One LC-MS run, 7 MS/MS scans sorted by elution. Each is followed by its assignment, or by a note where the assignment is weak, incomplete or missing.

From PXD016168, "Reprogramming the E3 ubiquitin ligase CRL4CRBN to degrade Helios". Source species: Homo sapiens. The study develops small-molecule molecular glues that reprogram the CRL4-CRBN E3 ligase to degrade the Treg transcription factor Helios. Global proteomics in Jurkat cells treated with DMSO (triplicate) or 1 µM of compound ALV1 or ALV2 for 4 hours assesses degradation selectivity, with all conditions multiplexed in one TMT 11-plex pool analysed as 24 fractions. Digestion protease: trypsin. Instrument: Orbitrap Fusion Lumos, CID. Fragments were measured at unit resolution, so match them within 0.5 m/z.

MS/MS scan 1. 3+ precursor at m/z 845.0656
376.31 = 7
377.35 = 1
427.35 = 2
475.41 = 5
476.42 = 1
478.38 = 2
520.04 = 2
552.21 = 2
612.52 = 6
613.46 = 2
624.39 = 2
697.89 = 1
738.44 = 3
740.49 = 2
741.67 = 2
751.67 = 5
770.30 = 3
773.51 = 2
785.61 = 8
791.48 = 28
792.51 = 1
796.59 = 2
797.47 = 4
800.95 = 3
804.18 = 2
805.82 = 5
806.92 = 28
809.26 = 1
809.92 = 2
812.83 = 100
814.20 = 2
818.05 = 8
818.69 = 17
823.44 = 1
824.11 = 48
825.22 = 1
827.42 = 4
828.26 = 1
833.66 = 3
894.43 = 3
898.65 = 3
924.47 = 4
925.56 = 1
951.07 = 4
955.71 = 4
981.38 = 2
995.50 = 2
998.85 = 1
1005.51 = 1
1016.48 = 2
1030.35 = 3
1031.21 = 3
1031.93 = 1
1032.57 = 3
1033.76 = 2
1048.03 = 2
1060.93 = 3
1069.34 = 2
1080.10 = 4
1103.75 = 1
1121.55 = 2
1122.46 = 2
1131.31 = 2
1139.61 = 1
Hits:
#1 (tmt)-S(ph)QVNGEAGSYEM(ox)TNQHVK(tmt), 0.95
Modifications: a TMT 6/10/11-plex tag on the N-terminus, phosphorylation on S1, oxidation on M12 and a TMT 6/10/11-plex tag on K18; Calculated mass: 2532.1722 Da; Precursor mass error: +1.1 ppm; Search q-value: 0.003; Protein match: CTD small phosphatase-like protein 2 (CTDSPL2, Q05D32); Residues: 104-121; Order taken from the database: S1-N4, G5-E6, G8-S9, Y10-Q15
Assignments: 376.31 -> y1, 377.35 -> y1 13C, 475.41 -> y2, 476.42 -> y2 13C, 612.52 -> y3, 613.46 -> y3 13C, 738.44 -> b4, 791.48 -> b13-H3PO4++, 812.83 -> precursor-H3PO4+++, 898.65 -> y14++, 924.47 -> b6, 925.56 -> b6 13C, 995.50 -> b7, 1139.61 -> b9

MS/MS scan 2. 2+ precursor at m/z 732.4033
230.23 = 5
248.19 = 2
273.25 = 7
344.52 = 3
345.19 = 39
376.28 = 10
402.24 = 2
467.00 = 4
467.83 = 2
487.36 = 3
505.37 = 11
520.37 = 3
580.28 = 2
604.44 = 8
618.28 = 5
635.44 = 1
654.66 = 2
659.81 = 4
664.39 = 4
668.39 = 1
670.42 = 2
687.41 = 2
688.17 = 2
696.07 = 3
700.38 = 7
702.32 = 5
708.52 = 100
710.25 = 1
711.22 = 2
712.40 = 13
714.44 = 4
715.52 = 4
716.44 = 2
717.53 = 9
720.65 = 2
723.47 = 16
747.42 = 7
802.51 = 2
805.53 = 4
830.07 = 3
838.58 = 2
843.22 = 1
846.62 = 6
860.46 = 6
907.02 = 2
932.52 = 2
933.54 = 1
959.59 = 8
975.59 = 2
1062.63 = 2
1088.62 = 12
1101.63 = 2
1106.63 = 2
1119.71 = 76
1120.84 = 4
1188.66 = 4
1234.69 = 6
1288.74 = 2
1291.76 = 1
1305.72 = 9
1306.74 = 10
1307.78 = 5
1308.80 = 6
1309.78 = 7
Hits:
#1 (tmt)-N(deam)GSEELVEK(tmt), 0.99
Modifications: a TMT 6/10/11-plex tag on the N-terminus, deamidation on N1 and a TMT 6/10/11-plex tag on K9; Calculated mass: 1462.7921 Da; Precursor mass error: -0.0 ppm; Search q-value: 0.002; Protein match: Integrin-linked kinase-associated serine/threonine phosphatase 2C (ILKAP, Q9H0C8); Residues: 87-95; Order taken from the database: S3-E4
Assignments: 345.19 -> b1, 376.28 -> y1, 402.24 -> b2, 487.36 -> y2-H2O, 505.37 -> y2, 604.44 -> y3, 618.28 -> b4, 717.53 -> y4, 723.47 -> precursor-H2O++, 747.42 -> b5, 846.62 -> y5, 860.46 -> b6, 959.59 -> b7, 1088.62 -> b8, 1101.63 -> y8-H2O, 1119.71 -> y8, 1120.84 -> y8 13C

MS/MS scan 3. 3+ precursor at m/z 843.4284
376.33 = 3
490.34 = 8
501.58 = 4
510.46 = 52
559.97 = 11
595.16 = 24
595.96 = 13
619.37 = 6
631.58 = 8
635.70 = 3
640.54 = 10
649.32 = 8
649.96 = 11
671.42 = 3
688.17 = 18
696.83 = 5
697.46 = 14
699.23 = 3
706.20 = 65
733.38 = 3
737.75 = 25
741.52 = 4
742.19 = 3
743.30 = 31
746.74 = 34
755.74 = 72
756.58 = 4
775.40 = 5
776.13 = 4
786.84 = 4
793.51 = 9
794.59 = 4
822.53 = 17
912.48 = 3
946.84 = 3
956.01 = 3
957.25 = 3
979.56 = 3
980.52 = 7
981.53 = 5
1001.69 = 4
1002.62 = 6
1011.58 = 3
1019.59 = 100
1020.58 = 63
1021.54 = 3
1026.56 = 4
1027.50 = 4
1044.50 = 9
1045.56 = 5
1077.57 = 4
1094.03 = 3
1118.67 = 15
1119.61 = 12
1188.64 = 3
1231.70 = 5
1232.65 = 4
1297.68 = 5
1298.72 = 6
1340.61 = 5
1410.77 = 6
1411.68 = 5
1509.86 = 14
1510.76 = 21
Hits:
#1 NDHLTSTTSSPGVIVPESSENK(tmt), 0.90
Modifications: a TMT 6/10/11-plex tag on K22; Calculated mass: 2527.2605 Da; Precursor mass error: +1.1 ppm; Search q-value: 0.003; Protein match: Geminin (GMNN, O75496); Residues: 55-76; Order taken from the database: N1-S10, P11-V13, P16-E17
Assignments: 376.33 -> y1, 490.34 -> y2, 510.46 -> y7++, 559.97 -> y8++, 619.37 -> y3, 640.54 -> b13-H2O++, 649.32 -> b13++, 706.20 -> b14++, 743.30 -> y12++, 755.74 -> b15++, 775.40 -> y5-H2O, 793.51 -> y5, 794.59 -> y5 13C, 1002.62 -> y7-NH3, 1019.59 -> y7, 1020.58 -> y7 13C, 1026.56 -> b10-H2O, 1044.50 -> b10, 1045.56 -> b10 13C, 1118.67 -> y8, 1119.61 -> y8 13C, 1231.70 -> y9, 1232.65 -> y9 13C, 1297.68 -> b13, 1410.77 -> b14, 1411.68 -> b14 13C, 1509.86 -> b15

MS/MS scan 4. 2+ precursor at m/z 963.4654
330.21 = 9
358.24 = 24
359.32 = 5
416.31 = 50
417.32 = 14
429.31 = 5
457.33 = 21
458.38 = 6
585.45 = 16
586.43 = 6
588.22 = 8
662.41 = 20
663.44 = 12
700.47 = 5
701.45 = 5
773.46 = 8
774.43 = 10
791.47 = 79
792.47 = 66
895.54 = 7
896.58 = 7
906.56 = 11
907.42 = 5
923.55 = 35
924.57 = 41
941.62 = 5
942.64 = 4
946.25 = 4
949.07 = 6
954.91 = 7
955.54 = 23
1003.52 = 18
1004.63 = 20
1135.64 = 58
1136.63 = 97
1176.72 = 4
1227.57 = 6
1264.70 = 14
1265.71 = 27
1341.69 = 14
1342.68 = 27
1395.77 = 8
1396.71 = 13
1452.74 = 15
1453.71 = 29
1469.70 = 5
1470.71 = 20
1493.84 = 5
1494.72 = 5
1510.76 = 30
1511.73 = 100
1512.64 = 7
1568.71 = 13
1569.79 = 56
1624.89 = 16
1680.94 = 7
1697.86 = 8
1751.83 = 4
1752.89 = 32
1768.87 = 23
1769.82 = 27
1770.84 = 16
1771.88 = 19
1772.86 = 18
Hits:
#1 (tmt)-QVQN(-nh3)GPSPDEMDIQR, 0.65
#2 something else, 0.35
Assignments: 330.21 -> a1, 358.24 -> b1, 359.32 -> b1 13C, 416.31 -> y3, 417.32 -> y3 13C, 429.31 -> a2, 457.33 -> b2, 458.38 -> b2 13C, 585.45 -> b3, 586.43 -> b3 13C, 662.41 -> y5, 773.46 -> y6-H2O, 774.43 -> y6-NH3, 791.47 -> y6, 895.54 -> a7, 906.56 -> y7 or b7-NH3, 923.55 -> b7, 1003.52 -> y8, 1135.64 -> b9, 1227.57 -> y11-NH3, 1264.70 -> b10, 1341.69 -> y12, 1395.77 -> b11, 1452.74 -> y13-NH3, 1469.70 -> y13, 1493.84 -> b12-NH3, 1494.72 -> b12-NH3 13C, 1510.76 -> b12, 1568.71 -> y14, 1751.83 -> b14

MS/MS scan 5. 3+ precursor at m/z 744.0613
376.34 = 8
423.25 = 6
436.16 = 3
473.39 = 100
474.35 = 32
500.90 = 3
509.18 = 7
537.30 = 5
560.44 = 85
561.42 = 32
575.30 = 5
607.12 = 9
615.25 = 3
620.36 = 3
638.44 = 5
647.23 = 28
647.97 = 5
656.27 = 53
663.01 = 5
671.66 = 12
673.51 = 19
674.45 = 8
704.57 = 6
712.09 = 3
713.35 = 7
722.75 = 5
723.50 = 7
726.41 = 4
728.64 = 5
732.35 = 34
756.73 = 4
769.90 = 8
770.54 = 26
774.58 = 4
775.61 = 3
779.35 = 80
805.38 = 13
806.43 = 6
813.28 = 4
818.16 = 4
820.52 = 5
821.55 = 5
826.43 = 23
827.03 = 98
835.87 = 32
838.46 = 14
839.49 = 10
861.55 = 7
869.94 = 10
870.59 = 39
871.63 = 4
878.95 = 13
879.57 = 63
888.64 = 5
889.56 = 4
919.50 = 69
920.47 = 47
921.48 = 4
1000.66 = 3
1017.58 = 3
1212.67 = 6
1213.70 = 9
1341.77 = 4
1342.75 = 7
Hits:
#1 (tmt)-DTETENPPVENTLSPK(tmt) via the M+1 peak, 0.95
Modifications: a TMT 6/10/11-plex tag on the N-terminus and a TMT 6/10/11-plex tag on K16; Calculated mass: 2228.1578 Da; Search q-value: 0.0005; Protein match: Trimethylguanosine synthase (TGS1, Q96RS0); Residues: 176-191; Order taken from the database: D1-E3, T4-E5, P8-V9
Assignments: 376.34 -> y1, 473.39 -> y2, 474.35 -> y2 13C, 560.44 -> y3, 561.42 -> y3 13C, 575.30 -> b3, 607.12 -> b9++, 647.23 -> y10-H2O++ or y10-NH3++, 656.27 -> y10++, 671.66 -> b10++, 673.51 -> y4, 674.45 -> y4 13C, 728.64 -> b11++, 769.90 -> b12-H2O++, 774.58 -> y5, 779.35 -> b12++, 805.38 -> b5, 806.43 -> b5 13C, 826.43 -> b13-H2O++, 835.87 -> b13++, 869.94 -> b14-H2O++, 878.95 -> b14++, 888.64 -> y6, 919.50 -> b6, 920.47 -> b6 13C, 1000.66 -> y7-NH3, 1017.58 -> y7, 1212.67 -> b9, 1213.70 -> y9, 1341.77 -> b10

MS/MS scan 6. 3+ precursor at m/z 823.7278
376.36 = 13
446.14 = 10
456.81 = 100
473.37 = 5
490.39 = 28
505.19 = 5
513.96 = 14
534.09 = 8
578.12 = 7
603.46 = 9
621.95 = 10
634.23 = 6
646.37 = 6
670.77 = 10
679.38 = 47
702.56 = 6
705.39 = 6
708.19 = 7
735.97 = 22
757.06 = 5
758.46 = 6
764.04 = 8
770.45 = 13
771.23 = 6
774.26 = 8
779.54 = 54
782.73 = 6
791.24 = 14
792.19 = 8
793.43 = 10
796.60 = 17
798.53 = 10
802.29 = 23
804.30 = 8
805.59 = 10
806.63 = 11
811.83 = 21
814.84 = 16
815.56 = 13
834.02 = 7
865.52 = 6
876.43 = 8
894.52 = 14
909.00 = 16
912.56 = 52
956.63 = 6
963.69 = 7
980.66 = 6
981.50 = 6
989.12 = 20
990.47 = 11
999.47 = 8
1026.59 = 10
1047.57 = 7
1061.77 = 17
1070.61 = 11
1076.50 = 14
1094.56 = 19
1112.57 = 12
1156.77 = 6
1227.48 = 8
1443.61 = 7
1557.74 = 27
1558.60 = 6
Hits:
#1 SLEYC(cam)STASIDSENPPDLNK(tmt), 0.99
Modifications: carbamidomethylation on C5 and a TMT 6/10/11-plex tag on K20; Calculated mass: 2468.1580 Da; Precursor mass error: +1.4 ppm; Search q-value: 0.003; Protein match: DNA-dependent protein kinase catalytic subunit (PRKDC, P78527); Residues: 3010-3029; Order taken from the database: S1-E3, A8-S9, S12-E13
Assignments: 376.36 -> y1, 456.81 -> y6++ or b8++, 473.37 -> y2-NH3, 490.39 -> y2, 513.96 -> y7++, 603.46 -> y3, 621.95 -> y9++, 679.38 -> y10++, 735.97 -> y11++, 770.45 -> b14-H2O++ or y12-H2O++, 779.54 -> b14++ or y12++, 798.53 -> y5-NH3, 814.84 -> y13++, 815.56 -> y5, 865.52 -> y14++, 876.43 -> b16++, 894.52 -> b8-H2O or y6-H2O, 909.00 -> y15++, 912.56 -> y6, 989.12 -> y16++, 990.47 -> b18++, 999.47 -> b9, 1026.59 -> y7, 1047.57 -> b19++, 1061.77 -> y17-H2O++, 1070.61 -> y17++, 1094.56 -> b10-H2O, 1112.57 -> b10, 1227.48 -> b11, 1443.61 -> b13, 1557.74 -> b14, 1558.60 -> b14 13C

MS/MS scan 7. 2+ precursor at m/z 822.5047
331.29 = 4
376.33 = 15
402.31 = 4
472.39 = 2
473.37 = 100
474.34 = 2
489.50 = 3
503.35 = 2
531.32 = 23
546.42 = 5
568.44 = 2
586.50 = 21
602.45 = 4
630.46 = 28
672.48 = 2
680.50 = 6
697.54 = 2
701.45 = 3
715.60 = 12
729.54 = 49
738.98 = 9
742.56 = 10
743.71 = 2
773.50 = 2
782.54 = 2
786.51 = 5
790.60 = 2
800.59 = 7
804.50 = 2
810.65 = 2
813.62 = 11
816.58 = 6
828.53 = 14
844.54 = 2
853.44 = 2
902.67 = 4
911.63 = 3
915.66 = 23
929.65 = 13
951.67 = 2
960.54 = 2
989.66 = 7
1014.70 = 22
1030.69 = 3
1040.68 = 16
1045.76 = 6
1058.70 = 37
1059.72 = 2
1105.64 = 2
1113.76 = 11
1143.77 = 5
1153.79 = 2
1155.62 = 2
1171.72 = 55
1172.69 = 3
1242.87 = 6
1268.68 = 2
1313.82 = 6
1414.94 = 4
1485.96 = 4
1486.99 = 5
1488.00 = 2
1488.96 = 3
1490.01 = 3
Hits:
#1 (tmt)-TAEVVVTEIPK(tmt), 0.99
Modifications: a TMT 6/10/11-plex tag on the N-terminus and a TMT 6/10/11-plex tag on K11; Calculated mass: 1642.9911 Da; Precursor mass error: +2.3 ppm; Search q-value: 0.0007; Protein match: 60 kDa heat shock protein, mitochondrial (HSPD1, P10809); Residues: 541-551; Specificity: one end was not made by the enzyme; Order taken from the database: none
Assignments: 331.29 -> b1, 376.33 -> y1, 402.31 -> b2, 473.37 -> y2, 474.34 -> y2 13C, 503.35 -> a3, 531.32 -> b3, 568.44 -> y3-H2O, 586.50 -> y3, 602.45 -> a4, 630.46 -> b4, 697.54 -> y4-H2O, 715.60 -> y4, 729.54 -> b5, 800.59 -> a6, 810.65 -> b6-H2O, 813.62 -> precursor-H2O++, 816.58 -> y5, 828.53 -> b6, 911.63 -> b7-H2O, 915.66 -> y6, 929.65 -> b7, 1014.70 -> y7, 1030.69 -> a8, 1040.68 -> b8-H2O, 1058.70 -> b8, 1059.72 -> b8 13C, 1113.76 -> y8, 1143.77 -> a9, 1153.79 -> b9-H2O, 1171.72 -> b9, 1172.69 -> b9 13C, 1242.87 -> y9, 1268.68 -> b10, 1313.82 -> y10